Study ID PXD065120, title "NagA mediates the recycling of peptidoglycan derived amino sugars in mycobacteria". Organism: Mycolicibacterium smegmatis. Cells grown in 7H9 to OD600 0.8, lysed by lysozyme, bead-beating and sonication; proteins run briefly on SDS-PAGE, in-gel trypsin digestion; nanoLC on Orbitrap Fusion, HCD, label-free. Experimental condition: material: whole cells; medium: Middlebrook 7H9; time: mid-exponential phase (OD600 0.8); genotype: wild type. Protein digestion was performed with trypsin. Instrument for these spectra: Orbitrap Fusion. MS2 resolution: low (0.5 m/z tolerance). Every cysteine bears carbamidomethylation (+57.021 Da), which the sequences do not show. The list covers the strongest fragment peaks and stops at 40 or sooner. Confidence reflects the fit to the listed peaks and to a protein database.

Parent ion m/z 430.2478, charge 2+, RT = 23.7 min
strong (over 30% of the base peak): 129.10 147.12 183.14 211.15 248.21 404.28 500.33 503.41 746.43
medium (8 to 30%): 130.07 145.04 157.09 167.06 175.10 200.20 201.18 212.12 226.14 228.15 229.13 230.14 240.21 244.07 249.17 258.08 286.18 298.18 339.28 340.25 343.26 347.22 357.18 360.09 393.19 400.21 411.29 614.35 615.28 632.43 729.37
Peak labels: y(1)-H2O+ = 129.10; y(1)+ = 147.12; a(2)+ = 200.20; b(2)-NH3+ = 211.15; b(2)+ = 228.15; y(2)-H2O+ = 230.14; y(2)+ = 248.21; b(3)-H2O+ = 339.28; y(3)+ = 347.22; b(3)+ = 357.18; y(4)+ = 404.28; y(5)+ = 503.41; y(6)-H2O+ = 614.35; y(6)+ = 632.43; y(7)-NH3+ = 729.37; y(7)+ = 746.43
Call: LNEVGVTK (secure, 99%)
Elemental formula: C37H66N10O13 | Calculated monoisotopic mass: 858.4811 Da | Error: -0.0 ppm | Bond coverage: 7 of 7 | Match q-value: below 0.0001 | Measured neutral mass: 858.481 Da | Order not fixed by the main ion series: none